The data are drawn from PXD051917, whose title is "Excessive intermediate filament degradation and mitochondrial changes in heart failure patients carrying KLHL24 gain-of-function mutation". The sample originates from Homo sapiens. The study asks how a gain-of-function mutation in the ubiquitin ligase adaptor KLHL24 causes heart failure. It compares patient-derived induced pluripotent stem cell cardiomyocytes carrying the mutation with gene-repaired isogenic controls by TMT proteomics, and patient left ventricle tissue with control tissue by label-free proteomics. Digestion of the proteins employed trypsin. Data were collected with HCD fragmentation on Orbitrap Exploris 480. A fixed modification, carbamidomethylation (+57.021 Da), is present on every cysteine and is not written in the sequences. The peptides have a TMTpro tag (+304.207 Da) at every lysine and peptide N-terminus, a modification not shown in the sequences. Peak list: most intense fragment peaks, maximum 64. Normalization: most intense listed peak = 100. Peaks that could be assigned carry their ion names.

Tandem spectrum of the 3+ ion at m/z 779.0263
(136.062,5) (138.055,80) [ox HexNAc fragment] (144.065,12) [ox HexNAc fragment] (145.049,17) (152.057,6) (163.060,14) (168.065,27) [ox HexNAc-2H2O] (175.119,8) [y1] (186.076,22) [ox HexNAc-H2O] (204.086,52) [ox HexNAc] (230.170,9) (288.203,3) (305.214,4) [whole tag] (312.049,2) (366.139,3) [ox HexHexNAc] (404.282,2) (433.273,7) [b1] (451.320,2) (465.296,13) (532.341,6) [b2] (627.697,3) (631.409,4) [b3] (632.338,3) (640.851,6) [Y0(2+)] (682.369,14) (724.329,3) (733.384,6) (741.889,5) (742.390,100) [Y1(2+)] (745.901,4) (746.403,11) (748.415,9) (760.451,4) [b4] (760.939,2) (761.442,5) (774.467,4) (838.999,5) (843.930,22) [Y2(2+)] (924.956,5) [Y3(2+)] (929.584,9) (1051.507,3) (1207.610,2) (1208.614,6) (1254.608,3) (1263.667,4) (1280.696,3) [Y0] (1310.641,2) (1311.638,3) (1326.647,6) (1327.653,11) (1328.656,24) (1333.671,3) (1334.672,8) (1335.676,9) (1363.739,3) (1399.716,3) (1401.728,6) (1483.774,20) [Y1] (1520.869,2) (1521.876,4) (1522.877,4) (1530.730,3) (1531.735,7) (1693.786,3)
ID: QVVEN[Glycan:HexNAc2Hex4]MTR
Conf.: 90%
Modifications: an N-glycan of composition HexNAc2Hex4 on N5
Molecular formula: C87[13C]7H160N16[15N]2O47S
Calculated mass: 2334.0580 Da
Precursor mass error: -0.4 ppm
Cleavages seen: 5 of 7
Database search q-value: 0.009
Source protein: Lysosomal alpha-glucosidase (GAA, P10253)
Protein positions: 386-393
Protein's organism: Homo sapiens
Measured neutral mass: 2334.057 Da